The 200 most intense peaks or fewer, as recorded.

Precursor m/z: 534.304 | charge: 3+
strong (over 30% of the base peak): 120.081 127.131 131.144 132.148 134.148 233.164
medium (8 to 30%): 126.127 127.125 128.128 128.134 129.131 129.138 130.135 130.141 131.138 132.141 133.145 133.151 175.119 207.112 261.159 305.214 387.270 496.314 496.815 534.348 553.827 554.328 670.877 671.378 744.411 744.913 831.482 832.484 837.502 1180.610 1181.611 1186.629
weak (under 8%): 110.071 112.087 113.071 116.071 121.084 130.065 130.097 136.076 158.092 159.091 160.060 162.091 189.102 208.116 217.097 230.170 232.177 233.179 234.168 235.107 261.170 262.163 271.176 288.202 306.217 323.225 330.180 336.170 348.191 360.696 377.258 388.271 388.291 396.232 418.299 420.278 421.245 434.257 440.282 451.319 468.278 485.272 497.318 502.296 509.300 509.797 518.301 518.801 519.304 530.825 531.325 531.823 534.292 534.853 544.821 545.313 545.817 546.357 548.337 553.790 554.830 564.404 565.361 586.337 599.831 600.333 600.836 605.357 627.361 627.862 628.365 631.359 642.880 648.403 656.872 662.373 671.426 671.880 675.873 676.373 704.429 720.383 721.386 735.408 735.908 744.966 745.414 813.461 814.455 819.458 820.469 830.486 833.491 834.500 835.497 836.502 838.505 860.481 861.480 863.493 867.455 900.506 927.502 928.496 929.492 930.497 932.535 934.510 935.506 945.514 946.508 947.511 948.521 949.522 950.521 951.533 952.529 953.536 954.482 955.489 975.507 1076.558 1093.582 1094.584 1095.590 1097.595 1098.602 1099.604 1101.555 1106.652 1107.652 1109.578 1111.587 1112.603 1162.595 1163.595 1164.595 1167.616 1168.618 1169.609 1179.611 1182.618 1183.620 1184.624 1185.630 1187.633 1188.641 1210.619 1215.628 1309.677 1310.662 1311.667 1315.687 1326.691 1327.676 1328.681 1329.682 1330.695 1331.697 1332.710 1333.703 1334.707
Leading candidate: IFSFDGK(tmtpro)DVLR
Estimated probability: 99%
Lower-ranked matches: none close
Mods: a TMTpro tag on K7; Explained intensity: 74%; Backbone bonds with an ion: 9 of 10; Source protein: Collagen alpha-1(XVIII) chain (COL18A1, P39060); Protein positions: 1671-1681; Species: Homo sapiens
Explained peaks: 112.087 (R-NH3 immonium), 120.081 (F immonium), 121.084 (F immonium isotope), 126.127 (reporter ion), 127.125 (reporter ion), 127.131 (reporter ion), 128.128 (reporter ion), 128.134 (reporter ion), 129.131 (reporter ion), 129.138 (reporter ion), 130.135 (reporter ion), 130.141 (reporter ion), 131.138 (reporter ion), 131.144 (reporter ion), 132.141 (reporter ion), 132.148 (reporter ion), 133.145 (reporter ion), 133.151 (reporter ion), 134.148 (reporter ion), 158.092 (y1-NH3), 175.119 (y1), 207.112 (internal-FS-CO), 208.116 (internal-FS-CO isotope), 217.097 (internal-FS-H2O), 233.164 (a2), 234.168 (a2 isotope), 235.107 (internal-FS), 261.159 (b2), 262.163 (b2 isotope), 271.176 (y2-NH3), 288.202 (y2), 305.214 (whole tag), 306.217 (whole tag isotope), 330.180 (b3-H2O), 348.191 (b3), 387.270 (y3), 388.271 (y3 isotope), 485.272 (y4-NH3), 496.314 (y6 2+), 496.815 (y6 2+ isotope), 497.318 (y6 2+ 2nd isotope), 502.296 (y4), 544.821 (y7-H2O 2+), 545.313 (y7-NH3 2+), 545.817 (y7-NH3 2+ isotope), 548.337 (internal-K(tmtpro)D), 553.827 (y7 2+), 554.328 (y7 2+ isotope), 554.830 (y7 2+ 2nd isotope), 605.357 (internal-DGK(tmtpro)), 627.361 (y8 2+), 627.862 (y8 2+ isotope), 628.365 (y8 2+ 2nd isotope), 670.877 (y9 2+), 671.378 (y9 2+ isotope), 671.880 (y9 2+ 2nd isotope), 704.429 (internal-GK(tmtpro)DV), 720.383 (internal-DGK(tmtpro)D), 721.386 (internal-DGK(tmtpro)D isotope), 735.408 (y10-H2O 2+), 735.908 (y10-H2O 2+ isotope), 744.411 (y10 2+), 744.913 (y10 2+ isotope), 745.414 (y10 2+ 2nd isotope), 1099.604 (b7), 1106.652 (y7), 1107.652 (y7 isotope)

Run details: The analysed material came from Homo sapiens. Proteolytic enzyme: trypsin. Acquisition: HCD on Orbitrap Exploris 480.